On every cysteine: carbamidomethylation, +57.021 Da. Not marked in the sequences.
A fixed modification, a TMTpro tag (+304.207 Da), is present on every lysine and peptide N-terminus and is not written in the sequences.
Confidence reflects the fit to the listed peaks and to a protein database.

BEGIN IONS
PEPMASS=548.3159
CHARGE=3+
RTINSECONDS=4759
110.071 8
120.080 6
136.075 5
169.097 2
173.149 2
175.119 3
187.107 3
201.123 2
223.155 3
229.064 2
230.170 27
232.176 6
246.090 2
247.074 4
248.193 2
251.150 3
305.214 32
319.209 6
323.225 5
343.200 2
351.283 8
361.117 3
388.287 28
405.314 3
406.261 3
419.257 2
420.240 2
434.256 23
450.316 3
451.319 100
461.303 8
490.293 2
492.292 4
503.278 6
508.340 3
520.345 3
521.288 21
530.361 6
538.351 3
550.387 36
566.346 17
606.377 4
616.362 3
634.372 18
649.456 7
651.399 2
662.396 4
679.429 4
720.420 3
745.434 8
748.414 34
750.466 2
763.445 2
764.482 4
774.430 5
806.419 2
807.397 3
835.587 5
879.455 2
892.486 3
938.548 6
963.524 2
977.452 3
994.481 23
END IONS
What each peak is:
451.32: y1
550.39: y2
649.46: y3
764.48: y4
434.26: b1
521.29: b2
634.37: b3
748.41: b4
879.46: b5
994.48: b6
503.28: b2-18
616.36: b3-18
977.45: b6-17
406.26: a1
606.38: a3
720.42: a4
201.12: internal SL
246.09: internal NM
247.07: internal MD
361.12: internal NMD
305.21: whole tag
Putative peptide: ESLNMDVVK (almost certain, 99%)
Modifications: only the fixed ones; Calculated mass: 1641.9257 Da; Mass error: +0.1 ppm; Backbone bonds with an ion: 8 of 8; Taxon: Mus musculus

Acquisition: Material from Mus musculus was analysed. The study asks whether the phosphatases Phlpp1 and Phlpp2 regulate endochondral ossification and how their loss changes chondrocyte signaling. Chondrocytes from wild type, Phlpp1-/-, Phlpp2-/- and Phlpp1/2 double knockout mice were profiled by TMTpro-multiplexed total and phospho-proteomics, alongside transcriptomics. Sample details: material: chondrocytes; extract: total protein (unenriched); fraction: 02. Proteolysis was carried out with trypsin. Instrument: Orbitrap Fusion Lumos.